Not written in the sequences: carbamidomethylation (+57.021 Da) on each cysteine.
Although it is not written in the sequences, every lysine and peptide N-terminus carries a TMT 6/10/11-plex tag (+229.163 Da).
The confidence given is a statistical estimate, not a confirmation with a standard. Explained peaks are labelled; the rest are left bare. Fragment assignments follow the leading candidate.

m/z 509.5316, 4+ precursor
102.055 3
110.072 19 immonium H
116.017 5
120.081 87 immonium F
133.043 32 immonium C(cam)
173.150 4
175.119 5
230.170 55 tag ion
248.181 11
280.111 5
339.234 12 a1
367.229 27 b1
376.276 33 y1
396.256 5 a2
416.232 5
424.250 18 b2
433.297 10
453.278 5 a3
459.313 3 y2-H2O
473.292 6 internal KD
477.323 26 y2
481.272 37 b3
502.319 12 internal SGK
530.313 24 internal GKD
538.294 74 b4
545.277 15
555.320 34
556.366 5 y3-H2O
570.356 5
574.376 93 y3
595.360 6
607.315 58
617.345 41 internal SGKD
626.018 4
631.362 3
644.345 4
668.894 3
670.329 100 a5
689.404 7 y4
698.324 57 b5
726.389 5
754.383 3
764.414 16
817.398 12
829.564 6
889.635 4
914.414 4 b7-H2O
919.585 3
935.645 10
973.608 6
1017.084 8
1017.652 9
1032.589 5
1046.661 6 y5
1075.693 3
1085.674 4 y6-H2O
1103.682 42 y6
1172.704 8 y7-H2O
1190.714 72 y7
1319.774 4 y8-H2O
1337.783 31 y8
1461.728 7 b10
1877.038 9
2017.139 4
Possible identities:
1. HGGGCFSGKDPTK 0.99
Modifications: only the fixed ones
Chemical formula: C80[13C]12H146N21[15N]3O25S
Calculated monoisotopic mass: 2034.0925 Da
Intensity explained: 77%
Cleavages seen: 12 of 12

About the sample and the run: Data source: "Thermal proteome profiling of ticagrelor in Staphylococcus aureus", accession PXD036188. The sample analysed here came from Staphylococcus aureus. Sample details: tmt mix: ticagrelor doses and temperatures (2D thermal proteome profiling). The proteins had been digested by trypsin. Mass spectrometer: Q Exactive.